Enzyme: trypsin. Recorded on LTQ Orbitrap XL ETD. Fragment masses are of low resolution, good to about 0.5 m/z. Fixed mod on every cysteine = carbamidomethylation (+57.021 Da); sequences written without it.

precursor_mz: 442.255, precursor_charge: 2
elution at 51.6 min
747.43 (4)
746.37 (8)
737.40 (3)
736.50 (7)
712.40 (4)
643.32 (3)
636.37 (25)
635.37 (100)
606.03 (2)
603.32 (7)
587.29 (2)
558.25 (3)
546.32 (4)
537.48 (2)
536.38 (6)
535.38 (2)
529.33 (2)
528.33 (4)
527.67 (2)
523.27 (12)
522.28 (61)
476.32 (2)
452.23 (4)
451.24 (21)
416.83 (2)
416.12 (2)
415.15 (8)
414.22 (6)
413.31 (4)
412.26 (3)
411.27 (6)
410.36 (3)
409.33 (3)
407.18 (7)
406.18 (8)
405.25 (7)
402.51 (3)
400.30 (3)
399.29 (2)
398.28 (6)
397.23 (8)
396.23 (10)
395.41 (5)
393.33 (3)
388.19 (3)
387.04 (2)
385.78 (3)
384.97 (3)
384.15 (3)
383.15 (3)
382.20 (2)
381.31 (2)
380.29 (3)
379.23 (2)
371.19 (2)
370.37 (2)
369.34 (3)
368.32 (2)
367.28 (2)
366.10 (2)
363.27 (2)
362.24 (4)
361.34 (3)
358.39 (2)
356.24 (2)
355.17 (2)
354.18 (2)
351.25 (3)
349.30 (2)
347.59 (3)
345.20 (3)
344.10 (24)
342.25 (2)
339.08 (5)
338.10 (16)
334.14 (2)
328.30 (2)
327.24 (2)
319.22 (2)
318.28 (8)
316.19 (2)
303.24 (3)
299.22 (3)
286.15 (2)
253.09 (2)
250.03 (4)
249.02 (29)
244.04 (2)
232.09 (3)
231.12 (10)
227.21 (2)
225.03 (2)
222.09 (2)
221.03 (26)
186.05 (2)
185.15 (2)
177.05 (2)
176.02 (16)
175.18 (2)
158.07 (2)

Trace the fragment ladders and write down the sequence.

Taking the precursor at m/z 442.255 with its charge of 2+, we get a neutral mass of 882.495 Da.

For the y series, read from the C-terminus and start from water plus a proton (19.018):
y2 338.10: +319.08 = a mass that would fit R + Y
y3 451.24: +113.14 = L/I
y4 522.28: +71.04 = A
y5 635.37: +113.09 = L/I
y6 736.50: +101.13 = T
What remains between the final y ion and the whole peptide (MH+)? 147.00 = F

b ladder (N-terminus first), start = proton (1.007):
b2 249.02: +248.01 = a mass that would fit F + T, or M(+15.99) + T
b3 362.24: +113.22 = L/I
b5 546.32: +184.08 = a mass that would fit A + L/I, or P + S
How far from the last b ion to MH+ minus water? 319.17 = a mass that would fit R + Y

Partial sequence: FTLAL(319.08 Da). L = Leu or Ile.

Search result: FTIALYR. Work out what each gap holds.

Gap 319.08 -> YR (319.164)
Whole peptide: calculated 882.496 Da, measured 882.495.

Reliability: 99%
Matched peaks: 338.10 (y2+), 451.24 (y3+), 522.28 (y4+), 635.37 (y5+), 736.50 (y6+), 249.02 (b2+), 362.24 (b3+), 546.32 (b5+), 231.12 (b2-H2O+), 344.10 (b3-H2O+), 528.33 (b5-H2O+), 221.03 (a2+), 452.23 (y3+ M+1), 523.27 (y4+ M+1), 636.37 (y5+ M+1), 737.40 (y6+ M+1)